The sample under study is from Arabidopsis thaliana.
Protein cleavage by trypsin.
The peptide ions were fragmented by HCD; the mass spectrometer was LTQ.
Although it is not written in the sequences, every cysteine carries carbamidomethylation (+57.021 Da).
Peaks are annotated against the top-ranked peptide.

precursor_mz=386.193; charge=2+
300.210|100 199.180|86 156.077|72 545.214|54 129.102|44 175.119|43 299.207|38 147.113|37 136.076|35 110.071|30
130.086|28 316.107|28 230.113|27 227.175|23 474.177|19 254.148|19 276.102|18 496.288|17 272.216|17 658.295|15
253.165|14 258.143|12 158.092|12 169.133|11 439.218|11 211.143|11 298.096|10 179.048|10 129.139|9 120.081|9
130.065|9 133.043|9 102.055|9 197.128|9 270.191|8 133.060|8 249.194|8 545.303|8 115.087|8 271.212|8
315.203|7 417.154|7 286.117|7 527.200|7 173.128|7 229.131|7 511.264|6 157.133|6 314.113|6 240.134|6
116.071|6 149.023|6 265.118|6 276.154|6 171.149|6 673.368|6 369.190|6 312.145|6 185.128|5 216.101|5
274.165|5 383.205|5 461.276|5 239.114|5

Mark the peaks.
y1 +H at 156.08, y2 +C at 316.11, y3 +T at 417.15, y4 +G at 474.18, y5 +A at 545.21, y6 +L at 658.30, b2 +IL at 227.18, y2-H2O at 298.10, y5-H2O at 527.20, a2 at 199.18, int AGT at 230.11, imm H at 110.07, imm C(cam) at 133.04

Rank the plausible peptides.
ILAGTCH (secure, 99%)

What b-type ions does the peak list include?
b2.

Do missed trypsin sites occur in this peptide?
Count: 0.